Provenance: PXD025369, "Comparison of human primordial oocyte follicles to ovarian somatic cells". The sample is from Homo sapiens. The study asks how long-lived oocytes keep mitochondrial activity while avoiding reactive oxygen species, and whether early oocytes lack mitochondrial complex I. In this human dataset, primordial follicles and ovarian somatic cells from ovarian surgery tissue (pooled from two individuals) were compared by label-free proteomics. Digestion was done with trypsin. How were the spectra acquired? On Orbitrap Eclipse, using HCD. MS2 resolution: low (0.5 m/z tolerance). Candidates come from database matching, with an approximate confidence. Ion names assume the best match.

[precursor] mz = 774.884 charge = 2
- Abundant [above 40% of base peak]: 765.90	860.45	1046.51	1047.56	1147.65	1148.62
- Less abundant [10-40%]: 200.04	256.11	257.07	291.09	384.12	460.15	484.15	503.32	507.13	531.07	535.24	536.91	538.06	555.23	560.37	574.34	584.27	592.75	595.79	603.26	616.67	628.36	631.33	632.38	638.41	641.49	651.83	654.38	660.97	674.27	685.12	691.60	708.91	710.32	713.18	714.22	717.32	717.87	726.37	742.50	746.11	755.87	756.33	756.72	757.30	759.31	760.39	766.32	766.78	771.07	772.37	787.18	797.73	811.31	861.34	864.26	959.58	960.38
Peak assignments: 560.37 y4 | 631.33 y5 | 759.31 y6 | 860.45 y7 | 959.58 y8 | 1046.51 y9 | 1147.65 y10 | 574.34 y10++ | 638.41 y11++ | 717.87 y13++ | 503.32 b5 | 256.11 b3-H2O | 384.12 b4-H2O | 772.37 b8-H2O | 765.90 parent-H2O++ | 632.38 y5 M+1 | 861.34 y7 M+1 | 960.38 y8 M+1 | 1047.56 y9 M+1 | 1148.62 y10 M+1
Proposed peptide: DSAQTSVTQAQREK
Estimated confidence: 99%
Modifications: none
Elemental formula: C61H105N21O26
Calculated mass: 1547.7540 Da
Bonds covered: 9 of 13
Protein match: Nuclear mitotic apparatus protein 1 (NUMA1, Q14980)
Residues: 632-645
Measured neutral mass: 1547.753 Da
Order not shown by the fragments: S2-A3, Q11-K14